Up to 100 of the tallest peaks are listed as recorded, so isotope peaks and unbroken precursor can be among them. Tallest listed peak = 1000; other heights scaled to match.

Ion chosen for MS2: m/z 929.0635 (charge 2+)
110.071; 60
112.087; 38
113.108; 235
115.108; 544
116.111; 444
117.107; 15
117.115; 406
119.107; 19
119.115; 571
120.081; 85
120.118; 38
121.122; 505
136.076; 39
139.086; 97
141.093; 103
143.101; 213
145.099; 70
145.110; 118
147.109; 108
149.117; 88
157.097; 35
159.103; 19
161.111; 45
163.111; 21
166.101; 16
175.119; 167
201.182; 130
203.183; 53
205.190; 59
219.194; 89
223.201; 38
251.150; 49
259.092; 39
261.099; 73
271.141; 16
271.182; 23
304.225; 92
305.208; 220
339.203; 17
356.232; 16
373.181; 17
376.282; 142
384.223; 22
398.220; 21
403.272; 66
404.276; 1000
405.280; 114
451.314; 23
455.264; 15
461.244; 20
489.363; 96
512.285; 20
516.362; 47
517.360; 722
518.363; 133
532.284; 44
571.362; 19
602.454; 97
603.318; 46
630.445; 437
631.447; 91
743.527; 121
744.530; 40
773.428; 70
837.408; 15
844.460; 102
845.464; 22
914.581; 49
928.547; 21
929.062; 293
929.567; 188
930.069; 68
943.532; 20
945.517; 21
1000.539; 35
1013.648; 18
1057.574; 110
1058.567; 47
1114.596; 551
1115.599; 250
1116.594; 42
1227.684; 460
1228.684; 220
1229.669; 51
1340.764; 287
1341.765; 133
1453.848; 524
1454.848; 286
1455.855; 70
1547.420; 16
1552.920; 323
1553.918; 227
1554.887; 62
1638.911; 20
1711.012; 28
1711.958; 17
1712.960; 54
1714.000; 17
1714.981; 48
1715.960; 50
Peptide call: [+304.2054]-VLIIGGGDGGVLREVV
Match confidence: low
Lower-ranked matches: none
Neutral mass: 1856.112 Da
Matched peaks: 943.532 is y9, 1000.539 is y10, 1057.574 is y11, 1114.596 is y12, 1227.684 is y13, 1340.764 is y14, 1453.848 is y15, 404.276 is b1, 517.360 is b2, 630.445 is b3, 743.527 is b4, 914.581 is b7, 376.282 is a1, 489.363 is a2, 602.454 is a3, 929.062 is parent^2, 157.097 is internal GV, 112.087 is imm. R-NH3, 113.108 is tag reporter, 115.108 is tag reporter, 116.111 is tag reporter, 117.107 is tag reporter, 117.115 is tag reporter, 119.107 is tag reporter, 119.115 is tag reporter, 120.118 is tag reporter, 121.122 is tag reporter, 405.280 is b1 M+1, 518.363 is b2 M+1, 631.447 is b3 M+1, 744.530 is b4 M+1, 929.567 is parent^2 M+1, 930.069 is parent^2 M+2, 1115.599 is y12 M+1, 1116.594 is y12 M+2, 1228.684 is y13 M+1, 1341.765 is y14 M+1, 1454.848 is y15 M+1, 1455.855 is y15 M+2

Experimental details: Peptides were generated by digestion with trypsin. Instrument = Q Exactive.